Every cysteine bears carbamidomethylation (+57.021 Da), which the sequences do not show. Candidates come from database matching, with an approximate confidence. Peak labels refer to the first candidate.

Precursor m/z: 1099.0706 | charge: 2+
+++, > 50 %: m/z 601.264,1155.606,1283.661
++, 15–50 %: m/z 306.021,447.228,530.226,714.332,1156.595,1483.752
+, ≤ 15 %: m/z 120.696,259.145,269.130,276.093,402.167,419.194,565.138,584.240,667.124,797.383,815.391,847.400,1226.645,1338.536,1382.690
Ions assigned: 447.228 -> y5, 1155.606 -> y12, 1226.645 -> y13 +A, 1283.661 -> y14 +G, 402.167 -> b3 +(+26.02)-IM(+15.99)D, 530.226 -> b4 +Q, 601.264 -> b5 +A, 815.391 -> b7 +IT, 269.130 -> b2-H2O, 584.240 -> b5-NH3, 797.383 -> b7-H2O, 259.145 -> a2
Candidate sequences: {"(+26.02)-IM(+15.99)DQAITVGAPVIGLNDSGGAR": "40%", "other": "60%"}

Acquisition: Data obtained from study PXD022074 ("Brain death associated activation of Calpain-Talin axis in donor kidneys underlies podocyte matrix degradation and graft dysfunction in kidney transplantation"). The origin of the sample is Homo sapiens. Recorded for this sample: run type: fraction series; material: kidney cortex biopsy, pooled; fraction: gel slice 12. Protease: trypsin. Acquisition was done on Q Exactive HF.